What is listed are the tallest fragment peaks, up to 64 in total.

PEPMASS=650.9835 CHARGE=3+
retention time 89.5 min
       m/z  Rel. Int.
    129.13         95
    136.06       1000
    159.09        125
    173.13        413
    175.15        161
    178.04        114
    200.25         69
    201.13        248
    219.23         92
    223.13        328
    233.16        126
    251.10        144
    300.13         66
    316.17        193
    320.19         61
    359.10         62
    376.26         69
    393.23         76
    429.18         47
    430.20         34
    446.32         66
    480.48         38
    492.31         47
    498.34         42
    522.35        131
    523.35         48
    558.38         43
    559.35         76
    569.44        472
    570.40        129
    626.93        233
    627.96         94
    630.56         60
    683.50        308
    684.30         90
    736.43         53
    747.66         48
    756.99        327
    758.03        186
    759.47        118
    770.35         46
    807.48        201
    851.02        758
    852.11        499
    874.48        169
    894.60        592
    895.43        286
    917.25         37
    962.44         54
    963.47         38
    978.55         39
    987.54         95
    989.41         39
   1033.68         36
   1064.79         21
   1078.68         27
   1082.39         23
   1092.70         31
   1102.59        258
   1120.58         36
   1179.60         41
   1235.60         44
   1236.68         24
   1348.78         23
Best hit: YSSTFLDSAWRDLFSR [99%]
Modified residues: none
Elemental formula: C89H127N23O27
Mass error: +0.8 ppm
Matched intensity: 55%
Backbone bonds with an ion: 9 of 15
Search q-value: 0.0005
Protein match: Phosphofurin acidic cluster sorting protein 1 (Pacs1, Q8K212)
Protein positions: 678-693
Species: Mus musculus
Neutral mass: 1949.929 Da
What each peak is:
mz,ion
175.15,y1+
522.35,y4+
569.44,y9++
626.93,y10++
683.50,y11++
756.99,y12++
807.48,y13++
851.02,y14++
894.60,y15++
251.10,b2+
962.44,y7-NH3+
1120.58,y9-NH3+
1235.60,y10-NH3+
1348.78,y11-NH3+
233.16,b2-H2O+
320.19,b3-H2O+
223.13,a2+
136.06,Imm-Y
159.09,Imm-W
523.35,y4+ iso1
963.47,y7-NH3+ iso1
1236.68,y10-NH3+ iso1

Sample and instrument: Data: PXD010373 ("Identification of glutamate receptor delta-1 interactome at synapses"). The sample material stems from Mus musculus. Experimental condition: strain: Swiss; material: brain synaptic membrane fraction; time: postnatal day 15; extract: immunoprecipitation, on-bead tryptic digest. The proteins were cleaved with trypsin. Instrument = Orbitrap Fusion Lumos; fragmentation = HCD. Fragments were measured at unit resolution, so match them within 0.5 m/z.